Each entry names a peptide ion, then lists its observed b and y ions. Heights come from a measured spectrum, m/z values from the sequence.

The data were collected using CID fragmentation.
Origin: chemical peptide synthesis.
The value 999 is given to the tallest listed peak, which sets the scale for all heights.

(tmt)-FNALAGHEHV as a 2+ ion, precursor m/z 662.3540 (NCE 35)
(255.15;50) [y2]
(384.19;10) [y3]
(470.76;30) [b7^2+]
(491.28;10) [b2]
(521.25;30) [y4]
(535.29;180) [b8^2+]
(562.32;30) [b3]
(578.27;20) [y5]
(603.81;999) [b9^2+]
(649.31;20) [y6]
(675.40;40) [b4]
(746.44;50) [b5]
(803.46;50) [b6]
(940.52;70) [b7]
(1069.56;160) [b8]

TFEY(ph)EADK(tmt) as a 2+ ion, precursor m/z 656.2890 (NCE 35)
(249.12;170) [b2]
(376.28;909) [y1]
(378.17;160) [b3]
(467.71;10) [y5^2+]
(491.30;999) [y2]
(532.23;539) [y6^2+]
(562.34;789) [y3]
(605.77;190) [y7^2+]
(621.20;440) [b4]
(691.38;599) [y4]
(750.24;310) [b5]
(821.28;280) [b6]
(934.41;569) [y5]
(936.30;440) [b7]
(1063.45;200) [y6]

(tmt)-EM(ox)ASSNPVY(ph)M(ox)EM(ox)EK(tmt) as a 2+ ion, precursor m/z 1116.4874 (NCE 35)
(359.21;170) [b1]
(376.28;230) [y1]
(505.32;100) [y2]
(506.25;150) [b2]
(577.29;200) [b3]
(652.35;160) [y3]
(664.32;180) [b4]
(684.29;20) [y8^2+]
(741.32;20) [y9^2+]
(751.35;230) [b5]
(781.40;90) [y4]
(784.83;30) [y10^2+]
(828.35;10) [y11^2+]
(863.87;30) [y12^2+]
(865.39;999) [b6]
(928.43;160) [y5]
(937.38;20) [y13^2+]
(962.45;60) [b7]
(1061.51;320) [b8]
(1171.46;190) [y6]
(1270.53;40) [y7]
(1304.54;390) [b9]
(1367.58;679) [y8]
(1451.58;40) [b10]
(1481.63;240) [y9]
(1568.66;120) [y10]
(1580.62;130) [b11]
(1655.69;150) [y11]
(1726.73;80) [y12]
(1727.66;100) [b12]
(1856.70;150) [b13]
(1873.76;70) [y13]

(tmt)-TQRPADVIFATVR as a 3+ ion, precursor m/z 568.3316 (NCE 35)
(175.12;50) [y1]
(308.19;100) [b3^2+]
(331.22;20) [b1]
(375.24;10) [y3]
(392.24;30) [b5^2+]
(446.27;50) [y4]
(449.75;999) [b6^2+]
(459.28;50) [b2]
(460.76;20) [y8^2+]
(496.28;10) [y9^2+]
(499.29;80) [b7^2+]
(555.83;120) [b8^2+]
(593.34;130) [y5]
(615.38;40) [b3]
(622.86;10) [y11^2+]
(629.36;90) [b9^2+]
(664.88;150) [b10^2+]
(686.89;10) [y12^2+]
(706.42;380) [y6]
(715.40;210) [b11^2+]
(764.94;70) [b12^2+]
(805.49;340) [y7]
(920.52;30) [y8]
(1088.61;70) [y10]

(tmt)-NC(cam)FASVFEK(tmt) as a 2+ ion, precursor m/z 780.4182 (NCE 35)
(344.21;230) [b1]
(376.28;649) [y1]
(504.24;380) [b2]
(505.32;320) [y2]
(651.31;559) [b3]
(652.39;999) [y3]
(722.35;589) [b4]
(751.46;380) [y4]
(809.38;579) [b5]
(838.49;769) [y5]
(908.45;569) [b6]
(909.52;679) [y6]
(1055.52;450) [b7]
(1056.59;440) [y7]
(1184.56;649) [b8]
(1216.62;390) [y8]

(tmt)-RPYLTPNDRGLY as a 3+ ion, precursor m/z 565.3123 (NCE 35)
(182.08;73) [y1]
(193.64;24) [b1^2+]
(295.17;49) [y2]
(312.16;24) [y5^2+]
(323.70;49) [b3^2+]
(352.19;49) [y3]
(369.18;73) [y6^2+]
(380.24;49) [b4^2+]
(386.27;97) [b1]
(417.71;390) [y7^2+]
(430.76;292) [b5^2+]
(468.23;122) [y8^2+]
(483.32;244) [b2]
(508.29;755) [y4]
(524.77;634) [y9^2+]
(536.31;487) [b7^2+]
(593.82;999) [b8^2+]
(606.31;73) [y10^2+]
(623.31;219) [y5]
(646.39;97) [b3]
(654.83;49) [y11^2+]
(671.88;122) [b9^2+]
(700.39;317) [b10^2+]
(737.36;146) [y6]
(756.93;122) [b11^2+]
(759.47;122) [b4]
(834.41;634) [y7]
(860.52;73) [b5]
(935.46;122) [y8]
(1308.66;24) [y11]

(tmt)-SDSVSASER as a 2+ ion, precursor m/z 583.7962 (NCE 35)
(175.12;180) [y1]
(304.16;30) [y2]
(317.20;100) [b1]
(391.19;30) [y3]
(432.23;939) [b2]
(462.23;50) [y4]
(519.26;180) [b3]
(549.26;120) [y5]
(618.33;310) [b4]
(648.33;80) [y6]
(705.36;250) [b5]
(735.36;999) [y7]
(776.40;300) [b6]
(850.39;140) [y8]
(863.43;220) [b7]
(992.47;549) [b8]

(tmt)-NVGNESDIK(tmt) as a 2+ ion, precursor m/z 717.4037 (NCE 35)
(344.21;190) [b1]
(376.28;170) [y1]
(443.28;130) [b2]
(489.36;919) [y2]
(500.30;40) [b3]
(545.80;20) [y8^2+]
(604.39;40) [y3]
(614.35;80) [b4]
(691.42;160) [y4]
(743.39;130) [b5]
(820.46;40) [y5]
(830.42;40) [b6]
(934.50;50) [y6]
(945.45;999) [b7]
(991.53;220) [y7]
(1058.53;140) [b8]
(1090.59;170) [y8]

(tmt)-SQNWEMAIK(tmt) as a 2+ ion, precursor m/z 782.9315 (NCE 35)
(317.20;130) [b1]
(376.28;869) [y1]
(445.26;200) [b2]
(489.36;410) [y2]
(559.30;470) [b3]
(560.40;569) [y3]
(560.80;40) [y7^2+]
(691.44;859) [y4]
(745.38;450) [b4]
(820.48;529) [y5]
(874.43;999) [b5]
(1005.47;639) [b6]
(1006.56;470) [y6]
(1076.50;969) [b7]
(1120.60;340) [y7]
(1189.59;809) [b8]
(1248.66;180) [y8]

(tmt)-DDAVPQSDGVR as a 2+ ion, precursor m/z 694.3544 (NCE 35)
(331.21;729) [y3]
(345.20;170) [b1]
(429.23;20) [y8^2+]
(460.22;679) [b2]
(531.26;450) [b3]
(533.27;30) [y5]
(630.33;999) [b4]
(661.33;10) [y6]
(727.38;10) [b5]
(758.38;619) [y7]
(855.44;70) [b6]
(857.45;100) [y8]
(928.48;549) [y9]
(942.47;20) [b7]
(1043.51;140) [y10]
(1057.50;569) [b8]
(1114.52;30) [b9]
(1213.59;60) [b10]

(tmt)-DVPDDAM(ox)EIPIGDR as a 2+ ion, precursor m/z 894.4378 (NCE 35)
(345.20;430) [b1]
(347.17;30) [y3]
(400.22;10) [y7^2+]
(444.27;460) [b2]
(473.74;10) [y8^2+]
(509.26;10) [y9^2+]
(541.32;60) [b3]
(557.30;350) [y5]
(624.28;10) [y11^2+]
(656.35;609) [b4]
(670.39;330) [y6]
(672.81;60) [y12^2+]
(722.34;50) [y13^2+]
(771.37;999) [b5]
(799.43;70) [y7]
(842.41;60) [b6]
(946.47;10) [y8]
(989.44;30) [b7]
(1017.50;529) [y9]
(1118.49;140) [b8]
(1132.53;290) [y10]
(1231.57;260) [b9]
(1247.56;20) [y11]
(1328.62;30) [b10]
(1344.61;330) [y12]
(1441.71;20) [b11]
(1443.68;90) [y13]
(1613.76;90) [b13]

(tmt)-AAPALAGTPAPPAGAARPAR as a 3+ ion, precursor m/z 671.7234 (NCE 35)
(301.21;200) [b1]
(343.21;170) [y3]
(349.71;30) [y7^2+]
(372.24;310) [b2]
(385.23;20) [y8^2+]
(433.75;190) [y9^2+]
(469.30;20) [b3]
(482.28;969) [y10^2+]
(499.31;10) [y4]
(517.80;50) [y11^2+]
(540.33;490) [b4]
(566.32;879) [y12^2+]
(570.35;30) [y5]
(616.85;120) [y13^2+]
(641.38;60) [y6]
(645.36;200) [y14^2+]
(653.42;579) [b5]
(680.88;60) [y15^2+]
(698.41;50) [y7]
(724.46;350) [b6]
(737.42;80) [y16^2+]
(769.44;50) [y8]
(772.94;40) [y17^2+]
(781.48;270) [b7]
(821.46;999) [y18^2+]
(835.98;380) [b17^2+]
(856.98;380) [y19^2+]
(866.50;230) [y9]
(882.52;579) [b8]
(884.51;70) [b18^2+]
(920.03;410) [b19^2+]
(963.55;430) [y10]
(1034.59;60) [y11]
(1050.61;340) [b10]
(1131.64;170) [y12]
(1289.71;10) [y14]